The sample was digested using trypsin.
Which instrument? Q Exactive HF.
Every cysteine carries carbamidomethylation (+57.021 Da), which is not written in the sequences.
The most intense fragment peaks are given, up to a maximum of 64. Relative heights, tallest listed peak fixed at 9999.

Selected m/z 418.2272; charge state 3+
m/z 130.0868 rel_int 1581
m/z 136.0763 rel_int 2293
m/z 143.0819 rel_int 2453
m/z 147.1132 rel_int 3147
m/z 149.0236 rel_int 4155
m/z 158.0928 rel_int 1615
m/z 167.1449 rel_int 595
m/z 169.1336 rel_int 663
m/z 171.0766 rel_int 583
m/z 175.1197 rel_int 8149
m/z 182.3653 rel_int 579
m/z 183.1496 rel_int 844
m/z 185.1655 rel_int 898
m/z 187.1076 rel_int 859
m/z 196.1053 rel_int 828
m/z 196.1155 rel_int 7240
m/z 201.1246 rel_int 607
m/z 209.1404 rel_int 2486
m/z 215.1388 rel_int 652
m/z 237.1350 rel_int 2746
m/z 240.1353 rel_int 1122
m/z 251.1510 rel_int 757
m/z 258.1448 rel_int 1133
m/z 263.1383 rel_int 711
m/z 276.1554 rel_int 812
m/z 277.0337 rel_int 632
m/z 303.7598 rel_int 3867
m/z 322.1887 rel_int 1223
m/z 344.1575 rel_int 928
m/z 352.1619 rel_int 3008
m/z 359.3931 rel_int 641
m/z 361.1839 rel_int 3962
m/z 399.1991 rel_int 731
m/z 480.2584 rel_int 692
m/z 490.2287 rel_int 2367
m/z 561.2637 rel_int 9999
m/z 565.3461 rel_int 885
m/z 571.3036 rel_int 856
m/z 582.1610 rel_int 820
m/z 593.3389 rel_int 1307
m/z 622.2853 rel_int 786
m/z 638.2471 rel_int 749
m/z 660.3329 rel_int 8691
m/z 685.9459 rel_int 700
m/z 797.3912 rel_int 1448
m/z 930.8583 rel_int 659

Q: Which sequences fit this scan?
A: LKDVHVAEGER
Reliability: secure
Other contenders: n/a

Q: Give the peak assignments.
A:
- 561.2637: y(5)
- 660.3329: y(6)
- 175.1197: y(1)
- 361.1839: y(3)
- 352.1619: internal-DVH
- 237.1350: internal-VH
- 209.1404: internal-VH-CO
- 490.2287: y(4)
- 158.0928: y(1)-NH3
- 797.3912: y(7)
- 593.3389: b(5)
- 344.1575: y(3)-NH3
- 565.3461: a(5)
- 399.1991: y(7)++
- 480.2584: internal-KDVH

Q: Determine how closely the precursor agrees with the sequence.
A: Compared with the calculated m/z (418.2263), the error amounts to +2.1 ppm.

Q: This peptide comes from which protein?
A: Myosin light chain kinase, smooth muscle (MYLK, A0A3Q2H2B2), residues 1254 to 1264.